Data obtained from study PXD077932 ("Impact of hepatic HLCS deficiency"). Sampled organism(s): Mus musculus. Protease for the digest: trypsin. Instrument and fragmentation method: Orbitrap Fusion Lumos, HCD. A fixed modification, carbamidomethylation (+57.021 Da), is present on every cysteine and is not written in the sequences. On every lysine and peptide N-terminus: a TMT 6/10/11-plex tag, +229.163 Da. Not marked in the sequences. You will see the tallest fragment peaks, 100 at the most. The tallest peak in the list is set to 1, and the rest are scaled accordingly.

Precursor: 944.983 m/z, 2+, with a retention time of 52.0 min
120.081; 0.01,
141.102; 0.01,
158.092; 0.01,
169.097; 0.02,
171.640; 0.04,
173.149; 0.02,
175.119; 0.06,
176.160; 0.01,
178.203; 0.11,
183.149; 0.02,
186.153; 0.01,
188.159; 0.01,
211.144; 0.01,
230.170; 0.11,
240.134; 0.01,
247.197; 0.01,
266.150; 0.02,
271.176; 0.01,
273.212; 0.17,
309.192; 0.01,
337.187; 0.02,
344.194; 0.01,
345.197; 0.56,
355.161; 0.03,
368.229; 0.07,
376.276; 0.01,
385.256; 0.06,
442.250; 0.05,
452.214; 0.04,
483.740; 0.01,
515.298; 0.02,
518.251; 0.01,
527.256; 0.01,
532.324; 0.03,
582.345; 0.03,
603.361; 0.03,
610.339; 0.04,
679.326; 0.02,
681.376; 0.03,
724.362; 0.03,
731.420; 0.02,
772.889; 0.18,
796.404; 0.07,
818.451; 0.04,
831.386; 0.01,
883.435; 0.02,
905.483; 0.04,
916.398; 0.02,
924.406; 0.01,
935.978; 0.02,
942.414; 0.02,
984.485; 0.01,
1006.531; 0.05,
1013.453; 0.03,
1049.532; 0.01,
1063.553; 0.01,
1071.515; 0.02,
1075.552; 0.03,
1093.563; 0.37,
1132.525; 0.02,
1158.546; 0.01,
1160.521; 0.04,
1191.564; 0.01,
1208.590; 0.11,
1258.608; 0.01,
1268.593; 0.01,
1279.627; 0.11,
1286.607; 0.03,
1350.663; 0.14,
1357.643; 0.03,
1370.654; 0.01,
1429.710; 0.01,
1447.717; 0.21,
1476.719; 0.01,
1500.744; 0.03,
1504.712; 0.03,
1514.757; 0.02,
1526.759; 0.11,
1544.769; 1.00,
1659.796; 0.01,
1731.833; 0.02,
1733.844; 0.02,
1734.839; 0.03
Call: DPPAADSTSSQAFPLR [99%]
Calculated monoisotopic mass: 1887.9529 Da
Matched intensity: 84%
Cleavages seen: 14 of 15
Fragment matches: y1+ (175.119) | y3+ (385.256) | y4+ (532.324) | y5+ (603.361) | y6+ (731.420) | y7+ (818.451) | y8+ (905.483) | y9+ (1006.531) | y10+ (1093.563) | y11+ (1208.590) | y12+ (1279.627) | y13+ (1350.663) | y14+ (1447.717) | y14++ (724.362) | y15+ (1544.769) | y15++ (772.889) | b1+ (345.197) | b2+ (442.250) | b4+ (610.339) | b5+ (681.376) | b6+ (796.404) | b7+ (883.435) | b8+ (984.485) | b9+ (1071.515) | b10+ (1158.546) | b11+ (1286.607) | b12+ (1357.643) | b13+ (1504.712) | y1-NH3+ (158.092) | y2-NH3+ (271.176) | y3-NH3+ (368.229) | y4-NH3+ (515.298) | y10-H2O+ (1075.552) | y11-NH3+ (1191.564) | y14-H2O+ (1429.710) | y15-H2O+ (1526.759) | b11-H2O+ (1268.593) | a4+ (582.345) | a11+ (1258.608) | a13+ (1476.719) | parent-H2O++ (935.978) | int. PA-CO (141.102) | int. PA (169.097) | int. PL-CO (183.149) | int. PL (211.144) | int. PAA (240.134) | int. PPA (266.150) | int. PPAA (337.187) | int. PAAD (355.161) | int. PPAAD (452.214) | immonium F (120.081) | intact tag (230.170)